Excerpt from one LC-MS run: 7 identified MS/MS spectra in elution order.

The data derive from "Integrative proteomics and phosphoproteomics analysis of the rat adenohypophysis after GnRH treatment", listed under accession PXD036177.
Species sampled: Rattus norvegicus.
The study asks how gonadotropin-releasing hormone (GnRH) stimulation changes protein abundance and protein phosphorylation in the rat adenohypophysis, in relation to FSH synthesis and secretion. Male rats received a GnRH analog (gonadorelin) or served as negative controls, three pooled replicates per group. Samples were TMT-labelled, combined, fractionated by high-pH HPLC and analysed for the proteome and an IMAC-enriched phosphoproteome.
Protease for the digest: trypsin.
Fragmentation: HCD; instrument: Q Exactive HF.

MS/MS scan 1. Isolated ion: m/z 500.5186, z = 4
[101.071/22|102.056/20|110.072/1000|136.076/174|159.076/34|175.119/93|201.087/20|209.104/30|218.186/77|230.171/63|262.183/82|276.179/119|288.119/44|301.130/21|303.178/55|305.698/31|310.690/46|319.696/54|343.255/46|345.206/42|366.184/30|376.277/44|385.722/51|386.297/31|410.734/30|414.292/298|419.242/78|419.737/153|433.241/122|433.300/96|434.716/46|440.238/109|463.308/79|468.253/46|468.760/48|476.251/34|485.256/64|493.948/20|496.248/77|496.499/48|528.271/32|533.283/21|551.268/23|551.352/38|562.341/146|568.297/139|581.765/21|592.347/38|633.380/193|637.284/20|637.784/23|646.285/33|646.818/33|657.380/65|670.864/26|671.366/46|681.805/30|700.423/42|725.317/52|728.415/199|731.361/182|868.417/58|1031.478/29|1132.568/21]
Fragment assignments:
y1 +K(+229.16) 376.277
y2 +S 463.308
y3 +E 592.347
y4^2 +P 345.206
b8^2 528.271
b11-18^2 646.818
Q immonium 101.071
E immonium 102.056
H immonium 110.072
cleaved tag 230.171
Proposed peptide: (+229.16)-VSSETHQGPGTPESK(+229.16)
Confidence: 0.90
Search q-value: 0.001
Protein's organism: Rattus norvegicus
Probably co-isolated: (+229.16)-LAHSAEMYHYQHQR (4+, m/z 500.75): y1 175.119, y2 303.178, b2 414.292, y3 440.238, b3 551.352, y4 568.297, y5 731.361, y6 868.417, y7 1031.478, b8 1132.568

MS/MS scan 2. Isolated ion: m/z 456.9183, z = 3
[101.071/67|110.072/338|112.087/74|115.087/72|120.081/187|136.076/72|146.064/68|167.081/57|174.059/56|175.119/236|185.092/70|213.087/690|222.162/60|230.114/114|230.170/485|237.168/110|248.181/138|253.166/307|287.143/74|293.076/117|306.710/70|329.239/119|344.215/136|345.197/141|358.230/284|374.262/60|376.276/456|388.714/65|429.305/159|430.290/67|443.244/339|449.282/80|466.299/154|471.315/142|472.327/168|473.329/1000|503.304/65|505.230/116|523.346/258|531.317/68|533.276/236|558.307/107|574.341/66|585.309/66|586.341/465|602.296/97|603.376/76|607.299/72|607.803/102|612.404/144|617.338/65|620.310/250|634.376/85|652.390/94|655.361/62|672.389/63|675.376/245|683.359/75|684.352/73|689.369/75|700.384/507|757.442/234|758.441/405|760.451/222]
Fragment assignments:
y1 +K(+229.16) 376.276
y2 +F 523.346
y3 +E 652.390
b3 +(+229.16)-STD 533.276
b4 +S 620.310
y3-18 634.376
b4-18 602.296
F immonium 120.081
cleaved tag 230.170
Proposed peptide: (+229.16)-STDSPEFK(+229.16)
Confidence: 0.90
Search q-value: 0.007
Protein's organism: Rattus norvegicus

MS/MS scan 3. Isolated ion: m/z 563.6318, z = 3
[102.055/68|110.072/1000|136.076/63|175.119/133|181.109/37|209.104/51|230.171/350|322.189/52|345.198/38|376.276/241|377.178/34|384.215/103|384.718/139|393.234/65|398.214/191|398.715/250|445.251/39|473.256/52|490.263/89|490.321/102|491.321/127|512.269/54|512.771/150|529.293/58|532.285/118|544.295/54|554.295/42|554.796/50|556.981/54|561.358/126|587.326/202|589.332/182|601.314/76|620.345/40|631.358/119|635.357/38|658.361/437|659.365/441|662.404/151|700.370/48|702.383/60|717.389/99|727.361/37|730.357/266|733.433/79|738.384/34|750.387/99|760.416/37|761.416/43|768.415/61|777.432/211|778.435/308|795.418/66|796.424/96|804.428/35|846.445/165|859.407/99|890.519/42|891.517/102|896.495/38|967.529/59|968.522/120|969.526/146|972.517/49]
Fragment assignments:
y1 +R 175.119
y3 +SD 377.178
y4 +L 490.263
y5 +V 589.332
y6 +Q 717.389
b3 +(+229.16)-ANE 544.295
b6 +NSN 859.407
y6-17 700.370
b5-18 727.361
E immonium 102.055
cleaved tag 230.171
Proposed peptide: (+229.16)-ANENSNIQVLSDR
Confidence: 0.90
Next best: (+229.16)-GADQEIGSAVSAAQR (prob. 0.05)
Different peptides fit this precursor.
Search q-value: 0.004
Protein's organism: Rattus norvegicus
Probably co-isolated: (+229.16)-DLEAHIDTANK(+229.16) (3+, m/z 562.31): y1 376.276, y2 490.321, y3 561.358, b3 587.326, b4 658.361, y4 662.404, y5 777.432, b5 795.418, y6 890.519

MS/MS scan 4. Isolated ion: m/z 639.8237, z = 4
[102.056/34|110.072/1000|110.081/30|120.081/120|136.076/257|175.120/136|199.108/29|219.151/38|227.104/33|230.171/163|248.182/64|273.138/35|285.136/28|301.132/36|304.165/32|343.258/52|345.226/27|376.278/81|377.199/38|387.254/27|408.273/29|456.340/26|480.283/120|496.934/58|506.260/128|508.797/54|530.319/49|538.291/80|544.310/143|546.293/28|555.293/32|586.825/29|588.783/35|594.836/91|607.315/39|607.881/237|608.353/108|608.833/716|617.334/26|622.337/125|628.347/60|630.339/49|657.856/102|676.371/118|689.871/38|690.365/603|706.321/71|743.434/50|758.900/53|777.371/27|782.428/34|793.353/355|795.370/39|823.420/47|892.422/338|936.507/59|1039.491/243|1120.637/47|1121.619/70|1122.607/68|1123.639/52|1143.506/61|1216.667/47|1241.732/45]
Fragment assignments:
y1 +R 175.120
y3 +MA 377.199
y6 +AEE 706.321
y7 +S 793.353
y8 +V 892.422
y9 +F 1039.491
y10^2 +H 588.783
b3^2 +(+229.16)-K(+229.16)GE 387.254
b5^2 +AD 480.283
b6^2 +G 508.797
b7^2 +A 544.310
b8 +E 1216.667
b8^2 608.833
b9^2 +Y 690.365
b10^2 +H 758.900
b10^3 506.260
b11^3 +F 555.293
b11-18^2 823.420
internal YH-28 273.138
internal HF 285.136
internal YH 301.132
E immonium 102.056
H immonium 110.072
F immonium 120.081
Y immonium 136.076
cleaved tag 230.171
Proposed peptide: (+229.16)-K(+229.16)GEADGAEYHFVSAEEMAR via the M+1 peak
Confidence: 0.90

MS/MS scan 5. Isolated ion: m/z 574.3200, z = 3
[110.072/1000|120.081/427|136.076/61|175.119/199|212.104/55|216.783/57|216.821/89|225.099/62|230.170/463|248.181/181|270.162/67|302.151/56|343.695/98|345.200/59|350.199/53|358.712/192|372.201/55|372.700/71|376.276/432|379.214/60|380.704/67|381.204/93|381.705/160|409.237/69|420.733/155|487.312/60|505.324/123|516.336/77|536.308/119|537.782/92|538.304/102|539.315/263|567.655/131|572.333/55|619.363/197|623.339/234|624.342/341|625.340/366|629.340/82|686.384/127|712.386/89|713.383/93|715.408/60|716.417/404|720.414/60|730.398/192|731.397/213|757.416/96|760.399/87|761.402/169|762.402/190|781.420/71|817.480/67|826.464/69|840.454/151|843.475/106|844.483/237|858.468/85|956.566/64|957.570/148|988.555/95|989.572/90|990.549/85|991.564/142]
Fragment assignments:
y1 +K(+229.16) 376.276
y2 +E 505.324
y3 +N 619.363
y4 +P 716.417
y4^2 358.712
b3 +(+229.16)-HTA 539.315
b3^2 270.162
b4 +F 686.384
b4^2 343.695
b5 +A 757.416
b5^2 379.214
b6 +T 858.468
y2-18 487.312
y4-17^2 350.199
b6-18 840.454
b6-18^2 420.733
internal PN 212.104
H immonium 110.072
F immonium 120.081
cleaved tag 230.170
Proposed peptide: (+229.16)-HTAFATFPNEK(+229.16)
Confidence: 0.99
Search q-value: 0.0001
Protein's organism: Rattus norvegicus

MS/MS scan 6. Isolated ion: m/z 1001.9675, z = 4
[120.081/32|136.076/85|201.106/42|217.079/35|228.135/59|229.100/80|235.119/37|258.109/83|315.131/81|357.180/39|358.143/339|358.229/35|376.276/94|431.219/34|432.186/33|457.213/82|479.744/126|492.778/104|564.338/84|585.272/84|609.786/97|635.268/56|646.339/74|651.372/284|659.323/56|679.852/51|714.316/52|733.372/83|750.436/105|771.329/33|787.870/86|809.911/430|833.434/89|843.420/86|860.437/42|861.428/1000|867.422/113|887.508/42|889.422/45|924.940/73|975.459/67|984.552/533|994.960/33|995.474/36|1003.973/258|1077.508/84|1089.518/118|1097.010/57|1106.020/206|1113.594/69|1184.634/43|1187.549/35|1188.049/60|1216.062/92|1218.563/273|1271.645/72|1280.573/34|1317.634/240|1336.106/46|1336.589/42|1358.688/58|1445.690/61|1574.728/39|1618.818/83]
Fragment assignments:
y1 +K(+229.16) 376.276
y3 +GM 564.338
y4 +S 651.372
y5 +V 750.436
y6 +H 887.508
y7 +P 984.552
y7^2 492.778
y8 +E 1113.594
y9 +A 1184.634
y11 +SS 1358.688
y11^2 679.852
y13 +PY 1618.818
y13^2 809.911
y14^2 +D 867.422
y15^2 +D 924.940
y16^2 +T 975.459
y17^2 +G 1003.973
y18^2 +F 1077.508
y19^2 +G 1106.020
y20^2 +Y 1187.549
y21^2 +G 1216.062
y22^2 +E 1280.573
b1 +(+229.16)-Q 358.229
b5 646.339
b6 +S 733.372
b7 +Q 861.428
b9 +PM 1089.518
b10 +E 1218.563
b11 +V 1317.634
b12 +Q 1445.690
b13 +E 1574.728
y17-18^2 994.960
y19-18^2 1097.010
y23-17^2 1336.106
b7-18 843.420
a7 833.434
internal PM-28 201.106
internal VQ 228.135
internal PM 229.100
internal PH 235.119
internal QE 258.109
internal QEG 315.131
internal EVQ 357.180
internal PME 358.143
internal PMEV 457.213
internal PMEVQ 585.272
internal PYSSAE 635.268
internal PMEVQE 714.316
F immonium 120.081
Y immonium 136.076
y20^2+i 1188.049
Proposed peptide: (+229.16)-QGSGSSQPMEVQEGYGFGTDDPYSSAEPHVSGMK(+229.16)
Confidence: 0.99
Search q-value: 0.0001

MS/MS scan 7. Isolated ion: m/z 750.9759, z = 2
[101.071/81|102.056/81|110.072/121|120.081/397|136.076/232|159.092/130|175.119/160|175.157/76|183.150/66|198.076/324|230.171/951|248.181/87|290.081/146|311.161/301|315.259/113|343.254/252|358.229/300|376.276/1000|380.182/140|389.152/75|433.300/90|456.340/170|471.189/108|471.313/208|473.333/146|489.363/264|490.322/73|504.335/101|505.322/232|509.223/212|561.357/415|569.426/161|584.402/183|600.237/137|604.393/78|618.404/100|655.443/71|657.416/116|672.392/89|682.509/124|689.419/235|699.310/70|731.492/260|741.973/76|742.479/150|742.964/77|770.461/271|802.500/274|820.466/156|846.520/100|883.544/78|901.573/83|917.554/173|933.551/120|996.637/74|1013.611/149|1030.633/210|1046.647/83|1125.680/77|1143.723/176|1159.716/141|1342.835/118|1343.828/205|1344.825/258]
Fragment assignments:
y1 +K(+229.16) 376.276
y2 +E 505.322
y3 +I 618.404
y4 +L 731.492
y5 +D 846.520
y6 +A 917.554
y7 +L 1030.633
y8 +L 1143.723
b1 +(+229.16)-Q 358.229
b2 +L 471.313
b3 +L 584.402
b4 +A 655.443
b5 +D 770.461
b6 +L 883.544
b7 +I 996.637
b8 +E 1125.680
y7-17 1013.611
precursor-18^2 741.973
Q immonium 101.071
E immonium 102.056
cleaved tag 230.171
Proposed peptide: (+229.16)-QLLADLIEK(+229.16)
Confidence: 0.99
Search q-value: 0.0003
Protein's organism: Rattus norvegicus